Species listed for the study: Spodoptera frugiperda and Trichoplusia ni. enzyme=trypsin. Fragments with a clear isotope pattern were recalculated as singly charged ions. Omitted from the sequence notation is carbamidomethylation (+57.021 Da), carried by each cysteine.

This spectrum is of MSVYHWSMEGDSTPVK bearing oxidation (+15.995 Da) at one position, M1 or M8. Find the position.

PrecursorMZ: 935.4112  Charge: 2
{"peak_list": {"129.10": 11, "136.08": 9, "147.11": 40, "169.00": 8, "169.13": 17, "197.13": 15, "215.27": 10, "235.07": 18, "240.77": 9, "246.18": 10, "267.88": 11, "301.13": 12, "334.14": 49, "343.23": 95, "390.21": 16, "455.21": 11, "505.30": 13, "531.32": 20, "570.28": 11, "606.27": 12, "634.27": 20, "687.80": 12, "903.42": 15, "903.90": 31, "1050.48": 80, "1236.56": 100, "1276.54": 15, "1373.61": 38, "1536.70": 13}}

M(+15.99)SVYHWSMEGDSTPVK, modified at M1. The fragment evidence, b(3) at 334.14, y(10) at 1050.48 and y(11) at 1236.56, agrees with M1 but not with M8.

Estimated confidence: 99%
Identified fragments: y(1)-H2O at 129.10 | Imm-Y at 136.08 | y(1) at 147.11 | int PV-CO at 169.13 | int PV at 197.13 | b(2) at 235.07 | y(2) at 246.18 | int YH at 301.13 | b(3) at 334.14 | y(3) at 343.23 | y(5) at 531.32 | a(5) at 606.27 | b(5) at 634.27 | precursor-CH4SO²⁺ at 903.42 | y(10) at 1050.48 | y(11) at 1236.56 | y(12) at 1373.61 | y(13) at 1536.70